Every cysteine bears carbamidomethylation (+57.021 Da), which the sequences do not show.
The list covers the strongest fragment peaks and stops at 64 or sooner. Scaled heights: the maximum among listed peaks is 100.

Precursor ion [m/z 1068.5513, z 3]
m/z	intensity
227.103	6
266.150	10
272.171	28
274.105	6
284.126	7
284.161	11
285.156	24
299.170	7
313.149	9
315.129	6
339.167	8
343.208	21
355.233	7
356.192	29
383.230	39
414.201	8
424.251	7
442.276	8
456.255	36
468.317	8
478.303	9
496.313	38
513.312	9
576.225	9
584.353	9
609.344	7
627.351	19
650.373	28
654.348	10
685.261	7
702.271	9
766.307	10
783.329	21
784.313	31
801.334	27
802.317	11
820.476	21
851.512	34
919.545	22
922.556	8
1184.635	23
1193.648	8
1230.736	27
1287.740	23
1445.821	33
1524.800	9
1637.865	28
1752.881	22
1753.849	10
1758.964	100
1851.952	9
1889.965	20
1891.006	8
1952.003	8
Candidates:
1) DGTSNTGSVPSVVLMPTDGTGPTIVAVHAVAPR	0.90
Mods: none
Calculated monoisotopic mass: 3202.6292 Da
Precursor error: +0.9 ppm
Backbone bonds with an ion: 12 of 32
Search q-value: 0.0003
Precursor neutral mass: 3202.632 Da
Ions assigned:
272.171: y2
343.208: y3
442.276: y4
513.312: y5
650.373: y6
820.476: y8
919.545: y9
1230.736: y12
1287.740: y13
1445.821: y15
274.105: b3
576.225: b6
1184.635: y24-17^2
702.271: b8-18
801.334: b9-18
802.317: b9-17
266.150: internal SVP-18
284.161: internal SVP
313.149: internal GTGP
383.230: internal VPSV
496.313: internal PSVVL
627.351: internal PSVVLM

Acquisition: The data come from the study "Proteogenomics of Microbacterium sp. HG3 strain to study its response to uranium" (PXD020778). Organism of origin: Microbacterium sp. Experimental condition: strain: HG3. Digested with trypsin. The data come from Q Exactive HF.